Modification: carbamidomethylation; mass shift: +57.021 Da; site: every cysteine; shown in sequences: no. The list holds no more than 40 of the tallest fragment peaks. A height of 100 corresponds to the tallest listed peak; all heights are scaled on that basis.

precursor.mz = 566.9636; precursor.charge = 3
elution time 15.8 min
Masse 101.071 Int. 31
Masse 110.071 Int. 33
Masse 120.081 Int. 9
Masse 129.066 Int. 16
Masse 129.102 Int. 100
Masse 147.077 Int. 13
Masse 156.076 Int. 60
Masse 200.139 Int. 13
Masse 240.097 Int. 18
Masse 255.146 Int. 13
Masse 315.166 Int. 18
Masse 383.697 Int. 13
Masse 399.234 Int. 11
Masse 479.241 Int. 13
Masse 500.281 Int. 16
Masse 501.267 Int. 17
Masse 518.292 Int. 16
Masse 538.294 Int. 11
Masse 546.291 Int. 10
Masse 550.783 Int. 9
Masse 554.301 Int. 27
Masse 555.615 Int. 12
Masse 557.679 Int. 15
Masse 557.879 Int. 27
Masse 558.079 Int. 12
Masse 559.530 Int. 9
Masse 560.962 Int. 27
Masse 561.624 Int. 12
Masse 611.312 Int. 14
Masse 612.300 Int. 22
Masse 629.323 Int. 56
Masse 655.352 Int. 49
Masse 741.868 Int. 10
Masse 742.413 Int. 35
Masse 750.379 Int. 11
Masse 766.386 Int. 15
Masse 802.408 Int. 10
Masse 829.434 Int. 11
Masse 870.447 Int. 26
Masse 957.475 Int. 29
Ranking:
1. KATAEQISSQTGNKVH (almost certain)
Mods: none
Calculated monoisotopic mass: 1697.8697 Da
Mass error: -0.4 ppm
Intensity explained: 64%
Cleavages seen: 9 of 15
Taxon: Homo sapiens
Specificity: one end was not made by the enzyme
Residues the ladder does not order: K1-A2, T3-E5, S9-Q10, G12-K14
Identified fragments:
101.07  Imm-Q
110.07  Imm-H
156.08  y1
200.14  b2
255.15  y2
315.17  b6++
383.70  y7-NH3++
399.23  int. GNKV
479.24  y9++
501.27  b5
554.30  y5
560.96  precursor-H2O+++
611.31  b6-H2O
612.30  b6-NH3
629.32  b6
655.35  y6
741.87  y14-NH3++
742.41  b7
750.38  y14++
766.39  y7-NH3
829.43  b8
870.45  y8
957.48  y9

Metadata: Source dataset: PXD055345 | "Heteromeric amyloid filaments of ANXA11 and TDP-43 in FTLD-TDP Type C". The specimen is from Homo sapiens. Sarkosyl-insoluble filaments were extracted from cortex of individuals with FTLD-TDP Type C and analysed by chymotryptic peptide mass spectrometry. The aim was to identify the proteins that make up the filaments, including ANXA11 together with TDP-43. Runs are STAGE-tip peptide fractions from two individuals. Experimental condition: material: prefrontal cortex, sarkosyl-insoluble filament extract; clinical group: FTLD-TDP type C; extract: sarkosyl-insoluble, chymotrypsin digest; fraction: 3. Enzyme used for proteolysis: chymotrypsin. Instrument: Q Exactive Plus; fragmentation: HCD.